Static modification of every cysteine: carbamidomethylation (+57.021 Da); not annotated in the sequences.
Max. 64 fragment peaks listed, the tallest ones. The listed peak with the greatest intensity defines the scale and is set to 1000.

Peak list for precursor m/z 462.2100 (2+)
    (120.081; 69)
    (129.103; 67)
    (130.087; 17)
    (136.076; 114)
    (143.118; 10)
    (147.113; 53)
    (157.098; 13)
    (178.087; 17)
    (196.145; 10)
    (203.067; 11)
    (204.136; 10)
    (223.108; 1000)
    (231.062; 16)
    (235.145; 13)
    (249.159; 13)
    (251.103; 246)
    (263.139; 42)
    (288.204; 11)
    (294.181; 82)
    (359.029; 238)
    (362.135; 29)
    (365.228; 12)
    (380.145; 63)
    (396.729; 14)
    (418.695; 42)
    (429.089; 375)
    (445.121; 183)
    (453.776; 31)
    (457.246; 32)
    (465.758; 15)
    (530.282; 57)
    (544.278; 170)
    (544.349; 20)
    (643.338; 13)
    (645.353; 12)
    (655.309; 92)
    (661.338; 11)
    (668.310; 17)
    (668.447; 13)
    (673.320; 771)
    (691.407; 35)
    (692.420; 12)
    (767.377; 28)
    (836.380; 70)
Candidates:
1) SYQ(deam)SYFK (99%)
PTMs: deamidation on Q3
Calculated mass: 922.4072 Da
Precursor mass error: -1.9 ppm
Share of listed intensity explained: 70%
Annotated peaks: 147.113 (y1+ +K), 294.181 (y2+ +F), 457.246 (y3+ +Y), 544.278 (y4+ +S), 673.320 (y5+ +Q(deam)), 836.380 (y6+ +Y), 418.695 (y6++), 251.103 (b2+ +SY), 380.145 (b3+ +Q(deam)), 129.103 (y1-H2O+), 130.087 (y1-NH3+), 655.309 (y5-H2O+), 362.135 (b3-H2O+), 223.108 (a2+), 120.081 (imm F), 136.076 (imm Y)

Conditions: The sample is from Homo sapiens. These are HCD spectra.